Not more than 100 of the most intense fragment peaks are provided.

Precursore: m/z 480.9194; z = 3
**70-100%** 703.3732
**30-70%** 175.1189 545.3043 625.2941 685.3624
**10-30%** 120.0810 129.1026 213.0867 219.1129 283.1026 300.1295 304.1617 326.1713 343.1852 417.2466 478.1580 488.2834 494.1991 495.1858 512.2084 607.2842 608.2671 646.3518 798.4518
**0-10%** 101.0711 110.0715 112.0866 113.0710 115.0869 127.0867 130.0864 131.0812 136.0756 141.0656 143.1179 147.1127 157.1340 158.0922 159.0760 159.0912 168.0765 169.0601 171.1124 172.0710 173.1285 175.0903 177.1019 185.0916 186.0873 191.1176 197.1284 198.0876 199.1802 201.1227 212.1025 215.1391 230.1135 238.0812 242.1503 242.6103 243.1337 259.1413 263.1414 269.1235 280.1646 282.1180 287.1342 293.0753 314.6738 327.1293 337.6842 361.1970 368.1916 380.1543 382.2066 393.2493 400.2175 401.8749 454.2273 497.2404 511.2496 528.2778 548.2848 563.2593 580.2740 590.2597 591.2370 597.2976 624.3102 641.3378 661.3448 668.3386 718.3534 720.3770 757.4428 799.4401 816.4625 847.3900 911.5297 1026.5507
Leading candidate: QGNPDLIGTGALER
Confidence in the match: secure, 99%
Mods: none | Formula: C60H101N19O22 | Calculated mass: 1439.7369 Da | Share of listed intensity explained: 77% | Backbone bonds with an ion: 11 of 13
Ions assigned: 101.0711 (a1), 112.0866 (immonium R-NH3), 131.0812 (internal GT-CO), 141.0656 (internal GT-H2O), 143.1179 (internal IG-CO), 158.0922 (a2), 159.0760 (internal GT), 168.0765 (b2-H2O), 169.0601 (b2-NH3), 171.1124 (internal IG), 172.0710 (internal GN), 175.1189 (y1), 185.0916 (internal PD-CO), 186.0873 (b2), 212.1025 (internal NP), 213.0867 (internal PD), 215.1391 (internal LE-CO), 230.1135 (internal TGA), 242.1503 (internal GAL), 243.1337 (internal LE), 269.1235 (internal GNP), 282.1180 (b3-H2O), 283.1026 (b3-NH3), 287.1342 (y2-NH3), 300.1295 (b3), 304.1617 (y2), 314.6738 (y6-H2O++), 326.1713 (internal PDL), 327.1293 (internal NPD), 343.1852 (y7-H2O++), 380.1543 (b4-NH3), 400.2175 (y3-NH3), 417.2466 (y3), 488.2834 (y4), 494.1991 (b5-H2O), 495.1858 (b5-NH3), 512.2084 (b5), 528.2778 (y5-NH3), 545.3043 (y5), 597.2976 (a6), 607.2842 (b6-H2O), 608.2671 (b6-NH3), 625.2941 (b6), 646.3518 (y6), 685.3624 (y7-H2O), 703.3732 (y7), 798.4518 (y8-H2O), 816.4625 (y8), 911.5297 (y9-H2O), 1026.5507 (y10-H2O)

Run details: Enzyme: trypsin. Spectrometer: Q Exactive.